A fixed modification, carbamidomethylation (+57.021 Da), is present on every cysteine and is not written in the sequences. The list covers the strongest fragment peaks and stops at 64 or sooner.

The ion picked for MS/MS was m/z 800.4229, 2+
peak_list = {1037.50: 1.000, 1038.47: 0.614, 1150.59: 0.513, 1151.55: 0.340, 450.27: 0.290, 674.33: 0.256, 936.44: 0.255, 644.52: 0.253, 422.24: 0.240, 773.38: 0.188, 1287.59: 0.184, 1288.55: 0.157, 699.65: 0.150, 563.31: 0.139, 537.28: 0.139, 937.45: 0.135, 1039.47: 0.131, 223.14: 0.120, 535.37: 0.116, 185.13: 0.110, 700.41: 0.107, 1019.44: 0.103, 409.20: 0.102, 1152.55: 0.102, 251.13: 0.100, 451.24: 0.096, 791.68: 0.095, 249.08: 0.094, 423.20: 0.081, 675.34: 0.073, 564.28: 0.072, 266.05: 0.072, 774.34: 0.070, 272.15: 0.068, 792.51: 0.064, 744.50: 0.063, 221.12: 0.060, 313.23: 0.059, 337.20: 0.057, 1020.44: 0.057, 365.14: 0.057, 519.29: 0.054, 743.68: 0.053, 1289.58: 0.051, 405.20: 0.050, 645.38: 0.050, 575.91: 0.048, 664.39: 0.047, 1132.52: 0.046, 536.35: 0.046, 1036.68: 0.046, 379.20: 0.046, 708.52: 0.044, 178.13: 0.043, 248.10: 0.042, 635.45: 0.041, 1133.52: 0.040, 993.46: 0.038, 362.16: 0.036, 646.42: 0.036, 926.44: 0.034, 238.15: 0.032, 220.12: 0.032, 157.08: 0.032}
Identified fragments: 272.15 [y(2)]; 409.20 [y(3)]; 537.28 [y(4)]; 674.33 [y(5)]; 773.38 [y(6)]; 936.44 [y(7)]; 1037.50 [y(8)]; 1150.59 [y(9)]; 575.91 [y(9)++]; 1287.59 [y(10)]; 644.52 [y(10)++]; 313.23 [b(3)]; 450.27 [b(4)]; 563.31 [b(5)]; 664.39 [b(6)]; 926.44 [b(8)]; 1019.44 [y(8)-H2O]; 1132.52 [y(9)-H2O]; 157.08 [a(2)]; 422.24 [a(4)]; 535.37 [a(5)]; 185.13 [y(1) or b(2)]; 791.68 [precursor-H2O++]; 451.24 [b(4) isotope]; 675.34 [y(5) isotope]; 774.34 [y(6) isotope]; 937.45 [y(7) isotope]; 1038.47 [y(8) isotope]; 1151.55 [y(9) isotope]; 1288.55 [y(10) isotope]
Peptide call: LAQHITYVHQHSR(+10) [0.99]
Precursor error: +0.5 ppm
Intensity explained: 73%
Protein's organism: Homo sapiens
Neutral mass: 1598.831 Da
Order not fixed by the main ion series: L1-Q3, S12-R13

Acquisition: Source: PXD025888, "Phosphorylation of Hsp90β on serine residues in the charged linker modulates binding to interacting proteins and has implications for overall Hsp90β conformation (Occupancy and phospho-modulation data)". The sample comes from Homo sapiens. Source instrument: Orbitrap Fusion. Fragment tolerance: 0.5 m/z.